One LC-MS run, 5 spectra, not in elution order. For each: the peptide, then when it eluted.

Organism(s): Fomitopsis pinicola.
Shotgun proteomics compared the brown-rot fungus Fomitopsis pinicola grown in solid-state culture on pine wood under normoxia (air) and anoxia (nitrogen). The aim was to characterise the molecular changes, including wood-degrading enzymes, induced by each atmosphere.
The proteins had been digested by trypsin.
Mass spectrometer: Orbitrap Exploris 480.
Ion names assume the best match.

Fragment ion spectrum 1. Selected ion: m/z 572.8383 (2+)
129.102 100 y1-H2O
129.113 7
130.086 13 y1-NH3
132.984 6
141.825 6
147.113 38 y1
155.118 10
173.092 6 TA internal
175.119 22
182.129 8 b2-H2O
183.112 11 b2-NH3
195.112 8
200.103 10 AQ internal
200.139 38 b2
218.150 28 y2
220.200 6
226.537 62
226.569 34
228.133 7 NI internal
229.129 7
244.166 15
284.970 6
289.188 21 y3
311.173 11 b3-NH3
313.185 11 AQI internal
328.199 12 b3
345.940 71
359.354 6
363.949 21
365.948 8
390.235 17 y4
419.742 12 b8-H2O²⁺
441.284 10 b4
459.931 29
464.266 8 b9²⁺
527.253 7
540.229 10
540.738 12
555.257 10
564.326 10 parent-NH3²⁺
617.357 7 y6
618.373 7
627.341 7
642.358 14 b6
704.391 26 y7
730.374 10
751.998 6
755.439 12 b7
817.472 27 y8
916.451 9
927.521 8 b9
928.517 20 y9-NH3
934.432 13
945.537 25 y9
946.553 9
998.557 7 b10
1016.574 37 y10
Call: KAQISNITAAK
Match confidence: 99%
Other contenders: nothing close
tR = 16.3 min

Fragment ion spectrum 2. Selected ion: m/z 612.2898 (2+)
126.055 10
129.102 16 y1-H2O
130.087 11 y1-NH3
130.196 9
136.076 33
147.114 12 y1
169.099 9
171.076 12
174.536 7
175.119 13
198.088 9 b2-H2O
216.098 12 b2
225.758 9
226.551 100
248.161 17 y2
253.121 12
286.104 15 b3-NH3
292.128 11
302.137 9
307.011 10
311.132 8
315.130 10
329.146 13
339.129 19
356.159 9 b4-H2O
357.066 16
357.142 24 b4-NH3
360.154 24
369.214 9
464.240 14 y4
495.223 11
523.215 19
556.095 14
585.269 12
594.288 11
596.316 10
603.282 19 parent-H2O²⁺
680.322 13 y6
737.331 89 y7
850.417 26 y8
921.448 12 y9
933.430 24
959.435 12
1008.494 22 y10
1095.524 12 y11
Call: QSSALGSESETK
Match confidence: 99%
Other contenders: nothing close
tR = 12.5 min

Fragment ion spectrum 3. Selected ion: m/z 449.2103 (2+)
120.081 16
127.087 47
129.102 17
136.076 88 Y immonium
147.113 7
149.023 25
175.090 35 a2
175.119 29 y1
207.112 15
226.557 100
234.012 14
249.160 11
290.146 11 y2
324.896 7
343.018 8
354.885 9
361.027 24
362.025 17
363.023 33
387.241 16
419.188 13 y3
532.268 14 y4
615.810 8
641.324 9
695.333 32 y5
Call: AMYLEDR
Match confidence: 99%
Other contenders: nothing close
tR = 28.0 min

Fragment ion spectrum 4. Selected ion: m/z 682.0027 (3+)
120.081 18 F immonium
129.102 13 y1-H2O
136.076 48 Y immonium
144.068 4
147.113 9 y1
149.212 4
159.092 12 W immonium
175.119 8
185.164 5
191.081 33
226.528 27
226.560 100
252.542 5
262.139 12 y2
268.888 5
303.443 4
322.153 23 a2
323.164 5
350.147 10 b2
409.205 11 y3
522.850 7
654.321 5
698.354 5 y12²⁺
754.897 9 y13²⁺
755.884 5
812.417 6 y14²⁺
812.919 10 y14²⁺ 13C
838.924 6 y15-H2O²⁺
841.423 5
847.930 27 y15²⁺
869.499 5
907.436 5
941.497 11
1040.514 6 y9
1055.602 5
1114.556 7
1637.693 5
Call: YWADLQARPSFQATFDK
Match confidence: 99%
Other contenders: nothing close
tR = 67.6 min

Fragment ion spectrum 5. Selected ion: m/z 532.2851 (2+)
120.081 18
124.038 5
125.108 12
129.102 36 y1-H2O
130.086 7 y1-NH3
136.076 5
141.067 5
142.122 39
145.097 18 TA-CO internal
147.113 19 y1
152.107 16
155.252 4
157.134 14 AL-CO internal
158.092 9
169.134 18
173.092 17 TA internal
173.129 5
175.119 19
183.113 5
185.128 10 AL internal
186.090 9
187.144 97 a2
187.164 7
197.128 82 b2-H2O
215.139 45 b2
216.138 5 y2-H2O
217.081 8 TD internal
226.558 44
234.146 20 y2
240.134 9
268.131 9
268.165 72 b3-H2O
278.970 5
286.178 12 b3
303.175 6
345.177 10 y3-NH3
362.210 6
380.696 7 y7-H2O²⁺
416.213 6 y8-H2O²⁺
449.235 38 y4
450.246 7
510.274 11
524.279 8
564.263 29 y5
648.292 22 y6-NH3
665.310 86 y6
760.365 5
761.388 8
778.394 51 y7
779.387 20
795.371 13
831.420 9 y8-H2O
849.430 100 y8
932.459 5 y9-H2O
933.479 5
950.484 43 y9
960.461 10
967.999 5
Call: LTALTDSQSK
Match confidence: 99%
Other contenders: nothing close
tR = 20.1 min